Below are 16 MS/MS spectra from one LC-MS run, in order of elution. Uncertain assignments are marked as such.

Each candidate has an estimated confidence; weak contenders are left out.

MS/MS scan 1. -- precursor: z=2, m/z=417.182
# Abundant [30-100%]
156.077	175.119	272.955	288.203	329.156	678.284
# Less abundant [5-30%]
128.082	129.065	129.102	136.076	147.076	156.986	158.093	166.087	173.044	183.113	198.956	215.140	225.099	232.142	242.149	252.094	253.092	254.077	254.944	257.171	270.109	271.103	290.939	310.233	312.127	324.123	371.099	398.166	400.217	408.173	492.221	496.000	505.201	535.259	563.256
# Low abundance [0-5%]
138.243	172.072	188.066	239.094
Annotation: 156.077 y1 | 271.103 y2 | 505.201 y4 | 329.156 b3 | 492.221 b4 | 563.256 b5 | 678.284 b6 | 253.092 y2-H2O | 312.127 b3-NH3 | 535.259 a5 | 408.173 parent-H2O(2+) | 136.076 imm(Y)
What it could be:
* RGDYADH - 0.90
Taxon: Homo sapiens; Order not fixed by the main ion series: R1-D3

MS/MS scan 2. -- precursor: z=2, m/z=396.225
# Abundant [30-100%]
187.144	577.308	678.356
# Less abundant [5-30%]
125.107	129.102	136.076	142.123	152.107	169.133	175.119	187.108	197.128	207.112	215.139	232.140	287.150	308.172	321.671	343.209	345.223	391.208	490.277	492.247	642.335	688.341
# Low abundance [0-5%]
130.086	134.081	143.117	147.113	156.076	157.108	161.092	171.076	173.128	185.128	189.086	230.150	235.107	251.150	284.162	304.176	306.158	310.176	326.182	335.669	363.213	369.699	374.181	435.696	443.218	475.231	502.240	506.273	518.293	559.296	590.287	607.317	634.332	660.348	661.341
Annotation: 187.108 y2 | 343.209 y3 | 490.277 y4 | 577.308 y5 | 678.356 y6 | 215.139 b2 | 326.182 y3-NH3 | 559.296 y5-H2O | 660.348 y6-H2O | 197.128 b2-H2O | 284.162 b3-H2O | 187.144 a2 | 161.092 int TS-CO | 171.076 int TS-H2O | 189.086 int TS | 207.112 int SF-CO | 235.107 int SF | 304.176 int FR | 391.208 int SFR
What it could be:
* LTSFRPA - 0.99
Order not fixed by the main ion series: P6-A7

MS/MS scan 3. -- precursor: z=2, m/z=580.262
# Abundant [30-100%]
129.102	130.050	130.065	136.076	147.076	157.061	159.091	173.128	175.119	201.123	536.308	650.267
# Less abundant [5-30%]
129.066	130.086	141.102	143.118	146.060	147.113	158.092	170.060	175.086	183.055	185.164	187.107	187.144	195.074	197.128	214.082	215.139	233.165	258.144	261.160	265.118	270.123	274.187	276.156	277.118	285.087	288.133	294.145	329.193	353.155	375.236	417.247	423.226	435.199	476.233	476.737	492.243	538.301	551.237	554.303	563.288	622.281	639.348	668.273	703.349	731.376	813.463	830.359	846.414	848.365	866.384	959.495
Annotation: 147.076 y1 | 294.145 y2 | 492.243 y4 | 563.288 y5 | 668.273 b6 | 866.384 b8 | 129.066 y1-H2O | 130.050 y1-NH3 | 277.118 y2-NH3 | 650.267 b6-H2O | 848.365 b8-H2O | 288.133 a2 | 353.155 int GSHA | 159.091 imm(W)
What it could be:
* EWGSHAPTFQ - 0.45

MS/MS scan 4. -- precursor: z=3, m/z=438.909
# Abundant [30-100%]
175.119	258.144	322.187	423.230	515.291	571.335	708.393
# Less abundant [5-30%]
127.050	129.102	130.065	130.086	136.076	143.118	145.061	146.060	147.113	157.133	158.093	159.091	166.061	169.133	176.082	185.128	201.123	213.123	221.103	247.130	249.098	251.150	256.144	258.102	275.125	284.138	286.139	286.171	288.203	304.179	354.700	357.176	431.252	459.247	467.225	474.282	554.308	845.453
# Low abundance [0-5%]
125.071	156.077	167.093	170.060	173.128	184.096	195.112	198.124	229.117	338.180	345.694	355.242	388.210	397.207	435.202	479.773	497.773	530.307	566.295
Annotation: 175.119 y1 | 288.203 y2 | 474.282 y3 | 571.335 y4 | 286.171 y4(2+) | 708.393 y5 | 354.700 y5(2+) | 845.453 y6 | 423.230 y6(2+) | 479.773 y7(2+) | 515.291 y8(2+) | 286.139 b2 | 357.176 b3 | 158.093 y1-NH3 | 554.308 y4-NH3 | 145.061 a1 | 258.144 a2 | 157.133 int IA-CO | 185.128 int IA | 247.130 int HH-CO | 251.150 int IH | 256.144 int PW-CO | 275.125 int HH | 284.138 int PW | 322.187 int AIH | 388.210 int IHH | 459.247 int AIHH | 159.091 imm(W)
What it could be:
* [Carbamidomethyl]-DIAIHHPWIR - 0.60
* D[Carbamidomethyl]IAIHHPWIR - 0.10
Same sequence; the site is what is uncertain.

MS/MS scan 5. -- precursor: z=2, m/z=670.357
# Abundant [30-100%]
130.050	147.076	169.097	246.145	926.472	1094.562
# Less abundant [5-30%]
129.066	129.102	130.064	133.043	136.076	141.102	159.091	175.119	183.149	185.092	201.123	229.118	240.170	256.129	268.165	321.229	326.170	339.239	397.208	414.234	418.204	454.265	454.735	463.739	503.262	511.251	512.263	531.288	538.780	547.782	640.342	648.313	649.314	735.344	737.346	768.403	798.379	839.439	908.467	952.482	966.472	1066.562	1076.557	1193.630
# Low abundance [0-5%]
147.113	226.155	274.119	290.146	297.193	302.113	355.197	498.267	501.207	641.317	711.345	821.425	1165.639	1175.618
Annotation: 147.076 y1 | 246.145 y2 | 414.234 y4 | 226.155 b2 | 339.239 b3 | 454.265 b4 | 640.342 b5 | 768.403 b7 | 839.439 b8 | 926.472 b9 | 463.739 b9(2+) | 512.263 b10(2+) | 1094.562 b11 | 547.782 b11(2+) | 1193.630 b12 | 129.066 y1-H2O | 130.050 y1-NH3 | 229.118 y2-NH3 | 397.208 y4-NH3 | 321.229 b3-H2O | 821.425 b8-H2O | 908.467 b9-H2O | 454.735 b9-H2O(2+) | 503.262 b10-H2O(2+) | 1076.557 b11-H2O | 538.780 b11-H2O(2+) | 1175.618 b12-H2O | 1066.562 a11 | 1165.639 a12 | 141.102 int PA-CO | 169.097 int PA | 185.092 int SP | 256.129 int ASP | 268.165 int PAV | 274.119 int DW-CO | 302.113 int DW | 326.170 int PID | 355.197 int SPAV | 159.091 imm(W)
What it could be:
* KPIDWGAASPAVQ - 0.99
Taxon: Homo sapiens; Order not fixed by the main ion series: K1-P2, G6-A7

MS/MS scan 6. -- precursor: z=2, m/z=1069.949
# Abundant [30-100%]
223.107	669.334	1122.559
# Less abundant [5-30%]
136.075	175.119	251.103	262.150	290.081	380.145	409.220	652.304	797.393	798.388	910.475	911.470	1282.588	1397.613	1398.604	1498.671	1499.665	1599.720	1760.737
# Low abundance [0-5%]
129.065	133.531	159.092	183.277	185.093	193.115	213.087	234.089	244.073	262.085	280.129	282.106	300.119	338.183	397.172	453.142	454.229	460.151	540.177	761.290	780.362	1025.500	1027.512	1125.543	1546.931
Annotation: 175.119 y1 | 262.150 y2 | 409.220 y3 | 669.334 y5 | 797.393 y6 | 910.475 y7 | 1025.500 y8 | 1122.559 y9 | 1282.588 y10 | 1397.613 y11 | 1498.671 y12 | 1599.720 y13 | 251.103 b2 | 380.145 b3 | 540.177 b4 | 652.304 y5-NH3 | 780.362 y6-NH3 | 223.107 a2 | 185.093 int PN[Deamidated]-CO | 213.087 int PN[Deamidated] | 234.089 int C[Carbamidomethyl]T-CO | 244.073 int C[Carbamidomethyl]T-H2O | 262.085 int C[Carbamidomethyl]T | 290.081 int EC[Carbamidomethyl] | 453.142 int YEC[Carbamidomethyl] | 454.229 int PN[Deamidated]LQ | 136.075 imm(Y) | 1499.665 y12 13C
What it could be:
* SYEC[Carbamidomethyl]TTDC[Carbamidomethyl]PN[Deamidated]LQPYFSR - 0.95
Taxon: Homo sapiens; Order not fixed by the main ion series: S1-Y2, P13-Y14

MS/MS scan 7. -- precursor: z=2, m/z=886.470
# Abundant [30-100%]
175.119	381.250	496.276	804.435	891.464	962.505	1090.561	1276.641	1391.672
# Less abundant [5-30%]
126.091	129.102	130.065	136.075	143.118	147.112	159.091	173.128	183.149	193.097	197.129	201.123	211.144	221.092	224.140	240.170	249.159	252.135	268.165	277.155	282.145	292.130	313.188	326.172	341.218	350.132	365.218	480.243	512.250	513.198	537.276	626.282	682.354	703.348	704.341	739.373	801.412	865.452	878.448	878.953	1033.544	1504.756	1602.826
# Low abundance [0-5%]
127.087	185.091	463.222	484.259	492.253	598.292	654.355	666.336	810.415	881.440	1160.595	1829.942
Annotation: 175.119 y1 | 537.276 y4 | 804.435 y7 | 891.464 y8 | 962.505 y9 | 1033.544 y10 | 1090.561 y11 | 1276.641 y12 | 1391.672 y13 | 1504.756 y14 | 801.412 y15(2+) | 268.165 b2 | 381.250 b3 | 496.276 b4 | 682.354 b5 | 739.373 b6 | 810.415 b7 | 881.440 b8 | 143.118 a1 | 240.170 a2 | 183.149 int PI-CO | 185.091 int SP | 211.144 int PI | 326.172 int PID | 512.250 int PIDW | 126.091 imm(K(ac)-NH3) | 159.091 imm(W)
What it could be:
* K[Acetyl]PIDWGAASPAVQSFR - 0.90
Taxon: Homo sapiens; Order not fixed by the main ion series: P10-V12, Q13-F15

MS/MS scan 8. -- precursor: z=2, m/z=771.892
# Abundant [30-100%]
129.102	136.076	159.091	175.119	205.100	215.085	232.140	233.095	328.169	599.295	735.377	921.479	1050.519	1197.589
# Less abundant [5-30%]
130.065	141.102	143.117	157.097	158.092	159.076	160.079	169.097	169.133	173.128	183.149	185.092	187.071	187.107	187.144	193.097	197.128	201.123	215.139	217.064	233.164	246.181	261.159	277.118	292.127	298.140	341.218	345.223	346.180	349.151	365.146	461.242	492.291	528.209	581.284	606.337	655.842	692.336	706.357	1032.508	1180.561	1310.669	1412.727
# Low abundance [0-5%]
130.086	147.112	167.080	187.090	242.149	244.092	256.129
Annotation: 175.119 y1 | 232.140 y2 | 345.223 y3 | 492.291 y4 | 606.337 y5 | 735.377 y6 | 921.479 y7 | 461.242 y7(2+) | 1050.519 y8 | 1197.589 y9 | 599.295 y9(2+) | 1310.669 y10 | 655.842 y10(2+) | 706.357 y11(2+) | 233.095 b2 | 346.180 b3 | 158.092 y1-NH3 | 1032.508 y8-H2O | 1180.561 y9-NH3 | 215.085 b2-H2O | 328.169 b3-H2O | 205.100 a2 | 187.144 int TI-CO | 197.128 int TI-H2O | 215.139 int TI | 233.164 int IF-CO | 244.092 int EN | 261.159 int IF | 277.118 int FE
What it could be:
* MTIFEK[Carboxymethyl]ENFIGR - 0.75

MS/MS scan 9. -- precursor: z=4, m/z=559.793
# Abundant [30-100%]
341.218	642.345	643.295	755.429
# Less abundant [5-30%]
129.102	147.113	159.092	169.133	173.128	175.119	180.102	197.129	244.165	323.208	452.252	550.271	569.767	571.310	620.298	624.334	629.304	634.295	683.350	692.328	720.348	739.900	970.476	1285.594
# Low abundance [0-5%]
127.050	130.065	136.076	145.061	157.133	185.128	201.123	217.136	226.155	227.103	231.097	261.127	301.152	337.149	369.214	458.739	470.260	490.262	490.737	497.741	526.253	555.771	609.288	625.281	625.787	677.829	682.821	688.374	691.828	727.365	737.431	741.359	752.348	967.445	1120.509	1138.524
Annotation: 147.113 y1 | 244.165 y2 | 341.218 y3 | 470.260 y4 | 571.310 y5 | 642.345 y6 | 755.429 y7 | 301.152 b2 | 752.348 b5 | 497.741 b7(2+) | 526.253 b8(2+) | 1138.524 b9 | 569.767 b9(2+) | 1285.594 b10 | 643.295 b10(2+) | 691.828 b11(2+) | 741.359 b12(2+) | 129.102 y1-H2O | 226.155 y2-H2O | 323.208 y3-H2O | 452.252 y4-H2O | 624.334 y6-H2O | 369.214 y7-H2O(2+) | 1120.509 b9-H2O | 634.295 b10-H2O(2+) | 682.821 b11-H2O(2+) | 127.050 int GS-H2O | 145.061 int GS | 157.133 int LA-CO | 169.133 int PV-CO | 185.128 int LA | 197.129 int PV | 227.103 int EP | 231.097 int TE | 159.092 imm(W) | 692.328 b11(2+) 13C
What it could be:
* DK[Carbamidomethyl]QWHLEGSFPVLATEPPK - 0.25
* [Carbamidomethyl]-DKQWHLEGSFPVLATEPPK - 0.25
* DKQWH[Carbamidomethyl]LEGSFPVLATEPPK - 0.15
* D[Carbamidomethyl]KQWHLEGSFPVLATEPPK - 0.10
Same sequence; the site is what is uncertain.

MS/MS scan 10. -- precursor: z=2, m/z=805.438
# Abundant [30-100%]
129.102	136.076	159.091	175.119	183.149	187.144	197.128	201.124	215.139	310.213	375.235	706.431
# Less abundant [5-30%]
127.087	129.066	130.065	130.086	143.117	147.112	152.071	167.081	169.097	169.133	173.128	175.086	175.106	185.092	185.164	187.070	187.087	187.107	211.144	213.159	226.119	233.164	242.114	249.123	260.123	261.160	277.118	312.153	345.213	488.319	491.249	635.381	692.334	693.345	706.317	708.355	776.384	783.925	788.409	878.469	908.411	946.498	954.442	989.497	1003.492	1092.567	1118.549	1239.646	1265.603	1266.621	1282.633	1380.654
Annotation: 147.112 y1 | 375.235 y3 | 488.319 y4 | 635.381 y5 | 878.469 y7 | 1282.633 y10 | 215.139 b2 | 129.102 y1-H2O | 130.086 y1-NH3 | 989.497 y8-NH3 | 1118.549 y9-NH3 | 1265.603 y10-NH3 | 197.128 b2-H2O | 310.213 b3-H2O | 187.144 a2 | 491.249 int TIFE
What it could be:
* LTIFEQENFLGK[Carbamyl]K - 0.90
Taxon: Homo sapiens; Order not fixed by the main ion series: L1-T2, F4-Q6, E7-N8, G11-K12

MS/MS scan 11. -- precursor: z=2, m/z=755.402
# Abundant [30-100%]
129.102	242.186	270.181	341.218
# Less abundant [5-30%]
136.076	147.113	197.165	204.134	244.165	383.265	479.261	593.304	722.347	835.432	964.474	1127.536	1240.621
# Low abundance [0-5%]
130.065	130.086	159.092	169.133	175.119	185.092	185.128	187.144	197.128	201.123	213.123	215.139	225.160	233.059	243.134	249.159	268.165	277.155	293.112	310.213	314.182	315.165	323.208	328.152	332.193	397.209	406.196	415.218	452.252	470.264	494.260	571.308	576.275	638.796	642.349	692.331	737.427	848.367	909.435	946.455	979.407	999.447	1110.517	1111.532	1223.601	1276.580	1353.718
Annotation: 147.113 y1 | 204.134 y2 | 332.193 y3 | 479.261 y4 | 593.304 y5 | 722.347 y6 | 835.432 y7 | 964.474 y8 | 1127.536 y9 | 1240.621 y10 | 270.181 b2 | 383.265 b3 | 130.086 y1-NH3 | 314.182 y3-H2O | 315.165 y3-NH3 | 576.275 y5-NH3 | 946.455 y8-H2O | 1110.517 y9-NH3 | 1223.601 y10-NH3 | 129.102 a1 | 242.186 a2 | 215.139 int EL-CO | 243.134 int EL | 249.159 int LY-CO | 277.155 int LY | 293.112 int YE | 406.196 int LYE | 136.076 imm(Y)
What it could be:
* [Carbamidomethyl]-VILYELENFQGK - 0.70

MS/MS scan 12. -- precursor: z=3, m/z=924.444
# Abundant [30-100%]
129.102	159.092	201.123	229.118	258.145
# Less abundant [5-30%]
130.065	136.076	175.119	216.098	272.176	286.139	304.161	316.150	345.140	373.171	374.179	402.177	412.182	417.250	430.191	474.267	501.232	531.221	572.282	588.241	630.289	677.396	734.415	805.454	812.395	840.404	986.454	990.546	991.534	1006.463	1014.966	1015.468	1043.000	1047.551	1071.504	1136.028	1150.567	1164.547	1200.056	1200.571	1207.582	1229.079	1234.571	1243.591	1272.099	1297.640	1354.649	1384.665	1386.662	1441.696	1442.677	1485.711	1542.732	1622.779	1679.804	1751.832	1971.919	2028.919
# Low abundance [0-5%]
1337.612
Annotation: none
What it could be: unidentified

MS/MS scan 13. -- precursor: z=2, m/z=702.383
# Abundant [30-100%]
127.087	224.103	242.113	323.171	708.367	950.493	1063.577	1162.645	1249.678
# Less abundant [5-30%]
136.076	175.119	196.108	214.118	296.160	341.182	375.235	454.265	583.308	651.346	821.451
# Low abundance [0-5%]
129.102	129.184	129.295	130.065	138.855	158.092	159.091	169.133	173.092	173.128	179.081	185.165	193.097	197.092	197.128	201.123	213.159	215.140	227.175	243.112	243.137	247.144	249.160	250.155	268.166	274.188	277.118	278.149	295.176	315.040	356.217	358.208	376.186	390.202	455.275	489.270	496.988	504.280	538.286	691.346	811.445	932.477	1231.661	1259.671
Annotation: 821.451 y7 | 950.493 y8 | 1063.577 y9 | 1162.645 y10 | 242.113 b2 | 341.182 b3 | 454.265 b4 | 583.308 b5 | 129.102 y1-H2O | 932.477 y8-H2O | 224.103 b2-H2O | 323.171 b3-H2O | 214.118 a2 | 169.133 int PV-CO | 185.165 int VL-CO | 197.128 int PV | 213.159 int VL
What it could be:
* [Carbamidomethyl]-SPVLEKSSM[Oxidation]PKK - 0.35

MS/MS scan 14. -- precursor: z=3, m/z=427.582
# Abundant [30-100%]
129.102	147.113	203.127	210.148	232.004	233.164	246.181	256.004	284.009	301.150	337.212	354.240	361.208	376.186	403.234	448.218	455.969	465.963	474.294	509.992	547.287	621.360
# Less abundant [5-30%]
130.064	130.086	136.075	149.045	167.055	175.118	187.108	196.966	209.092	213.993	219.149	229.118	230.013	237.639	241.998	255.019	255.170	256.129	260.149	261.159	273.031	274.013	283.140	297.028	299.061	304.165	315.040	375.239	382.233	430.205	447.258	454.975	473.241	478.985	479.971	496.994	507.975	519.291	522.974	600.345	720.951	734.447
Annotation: 147.113 y1 | 246.181 y2 | 361.208 y3 | 474.294 y4 | 621.360 y5 | 734.447 y6 | 301.150 b2 | 448.218 b3 | 547.287 b4 | 129.102 y1-H2O | 130.086 y1-NH3 | 283.140 b2-H2O | 430.205 b3-H2O | 519.291 a4 | 375.239 int KFV | 376.186 int FLD
What it could be:
* [Carbamidomethyl]-DKFVIFLDVK - 0.60
* DK[Carbamidomethyl]FVIFLDVK - 0.10
Same sequence; the site is what is uncertain.

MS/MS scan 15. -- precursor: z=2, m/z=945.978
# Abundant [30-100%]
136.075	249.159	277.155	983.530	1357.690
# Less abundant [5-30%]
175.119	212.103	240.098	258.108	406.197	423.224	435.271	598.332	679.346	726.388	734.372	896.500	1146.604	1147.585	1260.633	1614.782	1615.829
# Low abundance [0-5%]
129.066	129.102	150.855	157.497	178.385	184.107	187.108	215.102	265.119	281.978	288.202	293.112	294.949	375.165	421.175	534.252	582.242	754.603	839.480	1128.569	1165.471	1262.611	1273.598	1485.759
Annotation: 175.119 y1 | 288.202 y2 | 435.271 y3 | 598.332 y4 | 726.388 y5 | 839.480 y6 | 896.500 y7 | 983.530 y8 | 1146.604 y9 | 1260.633 y10 | 1357.690 y11 | 679.346 y11(2+) | 1485.759 y12 | 1614.782 y13 | 277.155 b2 | 406.197 b3 | 534.252 b4 | 1128.569 y9-H2O | 734.372 y12-H2O(2+) | 249.159 a2 | 184.107 int PN-CO | 212.103 int PN | 240.098 int EQ-H2O | 258.108 int EQ | 265.119 int YE-CO | 293.112 int YE | 375.165 int PNY | 421.175 int YEQ | 136.075 imm(Y)
What it could be:
* LYEQPNYSGLQYFLR - 0.99
Taxon: Homo sapiens; Order not fixed by the main ion series: L1-Y2

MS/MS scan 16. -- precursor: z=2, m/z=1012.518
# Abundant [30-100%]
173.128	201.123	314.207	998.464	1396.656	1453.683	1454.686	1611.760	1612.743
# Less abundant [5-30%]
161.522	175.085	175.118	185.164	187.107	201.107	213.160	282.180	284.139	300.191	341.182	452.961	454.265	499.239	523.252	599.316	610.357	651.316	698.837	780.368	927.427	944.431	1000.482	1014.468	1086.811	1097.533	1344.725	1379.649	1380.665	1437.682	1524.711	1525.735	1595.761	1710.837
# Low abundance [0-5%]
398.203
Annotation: 175.118 y1 | 523.252 y4 | 651.316 y5 | 780.368 y6 | 927.427 y7 | 998.464 y8 | 1097.533 y9 | 1396.656 y11 | 698.837 y11(2+) | 1453.683 y12 | 1524.711 y13 | 1611.760 y14 | 1710.837 y15 | 201.123 b2 | 314.207 b3 | 1379.649 y11-NH3 | 610.357 b7-H2O | 173.128 a2 | 185.164 int IV-CO | 187.107 int VS | 213.160 int IV | 282.180 int IVS-H2O | 300.191 int IVS | 1454.686 y12 13C
What it could be:
* SIIVSAGPW[Oxidation]VAFEQSNFR - 0.40
* SIIVSAGP[Oxidation]WVAFEQSNFR - 0.35
Same sequence; the site is what is uncertain.

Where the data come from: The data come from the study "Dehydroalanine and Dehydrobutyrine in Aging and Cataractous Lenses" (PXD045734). Sample species: Homo sapiens. Recorded for this sample: material: lens fiber cells; extract: urea-insoluble fraction; lens region: inner nucleus. Enzyme used for proteolysis: trypsin. Instrument and fragmentation method: Q Exactive, HCD.